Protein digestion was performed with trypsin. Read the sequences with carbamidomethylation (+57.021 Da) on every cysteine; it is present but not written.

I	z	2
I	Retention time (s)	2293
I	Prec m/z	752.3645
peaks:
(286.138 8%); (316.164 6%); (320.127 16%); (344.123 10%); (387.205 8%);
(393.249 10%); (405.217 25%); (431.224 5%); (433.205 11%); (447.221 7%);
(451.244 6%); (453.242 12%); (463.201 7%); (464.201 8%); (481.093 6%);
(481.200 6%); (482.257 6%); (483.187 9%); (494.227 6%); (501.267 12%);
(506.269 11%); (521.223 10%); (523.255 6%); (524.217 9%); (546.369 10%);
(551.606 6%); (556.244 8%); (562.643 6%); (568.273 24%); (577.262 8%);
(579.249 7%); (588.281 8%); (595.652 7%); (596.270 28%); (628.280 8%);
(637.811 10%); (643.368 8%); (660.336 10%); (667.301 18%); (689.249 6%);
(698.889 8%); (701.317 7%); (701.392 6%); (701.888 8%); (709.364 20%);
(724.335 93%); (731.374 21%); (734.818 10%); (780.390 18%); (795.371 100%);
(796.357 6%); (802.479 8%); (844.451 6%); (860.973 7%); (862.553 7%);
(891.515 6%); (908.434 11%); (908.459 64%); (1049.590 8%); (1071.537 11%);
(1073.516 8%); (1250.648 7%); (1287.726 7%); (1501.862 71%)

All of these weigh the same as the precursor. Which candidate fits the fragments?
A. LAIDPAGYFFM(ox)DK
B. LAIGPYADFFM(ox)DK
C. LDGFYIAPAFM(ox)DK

LDGFYIAPAFM(ox)DK, option C. Compare the matched b and y ions: 1 for A, 1 for B and 10 for C.

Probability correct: 99%
Matched peaks: 556.244: y4 | 724.335: y6 +PA | 795.371: y7 +A | 908.459: y8 +I | 1071.537: y9 +Y | 286.138: b3 +LDG | 433.205: b4 +F | 596.270: b5 +Y | 709.364: b6 +I | 780.390: b7 +A | 660.336: y6-CH4SO | 731.374: y7-CH4SO | 844.451: y8-CH4SO | 568.273: a5 | 316.164: int PAF | 320.127: int DGF | 387.205: int APAF | 463.201: int PAFM(ox) | 483.187: int DGFY